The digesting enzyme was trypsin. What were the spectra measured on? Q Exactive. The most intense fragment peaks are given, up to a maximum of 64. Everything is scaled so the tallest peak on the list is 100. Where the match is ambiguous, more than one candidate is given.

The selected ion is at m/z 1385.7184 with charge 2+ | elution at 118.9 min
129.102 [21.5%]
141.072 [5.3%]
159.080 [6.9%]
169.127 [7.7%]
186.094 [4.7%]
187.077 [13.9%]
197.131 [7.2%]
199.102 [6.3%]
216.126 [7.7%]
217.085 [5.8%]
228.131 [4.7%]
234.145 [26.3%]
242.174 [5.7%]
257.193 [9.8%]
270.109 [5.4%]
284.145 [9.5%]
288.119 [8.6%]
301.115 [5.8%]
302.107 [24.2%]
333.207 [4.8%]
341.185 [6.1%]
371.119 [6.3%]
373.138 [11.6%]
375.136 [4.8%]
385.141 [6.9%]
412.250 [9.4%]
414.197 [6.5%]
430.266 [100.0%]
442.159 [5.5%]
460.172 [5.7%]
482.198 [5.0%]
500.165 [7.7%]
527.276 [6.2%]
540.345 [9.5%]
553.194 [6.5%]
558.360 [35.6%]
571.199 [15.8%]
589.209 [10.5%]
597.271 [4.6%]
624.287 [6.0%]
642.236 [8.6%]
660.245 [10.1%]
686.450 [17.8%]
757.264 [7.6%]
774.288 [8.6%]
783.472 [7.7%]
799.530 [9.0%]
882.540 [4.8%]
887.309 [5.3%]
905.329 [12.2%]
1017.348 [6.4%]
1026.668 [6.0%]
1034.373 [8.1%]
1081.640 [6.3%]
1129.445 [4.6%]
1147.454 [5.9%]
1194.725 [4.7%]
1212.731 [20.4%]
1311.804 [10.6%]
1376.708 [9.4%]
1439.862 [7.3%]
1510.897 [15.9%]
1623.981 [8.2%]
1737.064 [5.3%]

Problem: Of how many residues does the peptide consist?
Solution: Residues: 26.

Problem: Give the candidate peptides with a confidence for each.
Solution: {"ADDASEANMELLAQVGENLLKKPVSK": "confident, 99%"}

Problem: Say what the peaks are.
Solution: y2+ 234.145 | y4+ 430.266 | y5+ 558.360 | y6+ 686.450 | y7+ 799.530 | y9+ 1026.668 | y11+ 1212.731 | y12+ 1311.804 | y13+ 1439.862 | y14+ 1510.897 | y15+ 1623.981 | y16+ 1737.064 | b4+ 373.138 | b5+ 460.172 | b6+ 589.209 | b7+ 660.245 | b8+ 774.288 | b9+ 905.329 | b10+ 1034.373 | b11+ 1147.454 | y1-H2O+ 129.102 | y4-H2O+ 412.250 | y5-H2O+ 540.345 | y11-H2O+ 1194.725 | b5-H2O+ 442.159 | b6-H2O+ 571.199 | b7-H2O+ 642.236 | b8-NH3+ 757.264 | b9-H2O+ 887.309 | b10-NH3+ 1017.348 | b11-H2O+ 1129.445 | precursor-H2O++ 1376.708 | ASE-H2O internal 270.109 | ASE internal 288.119 | GEN internal 301.115 | NME internal 375.136 | QVGE internal 414.197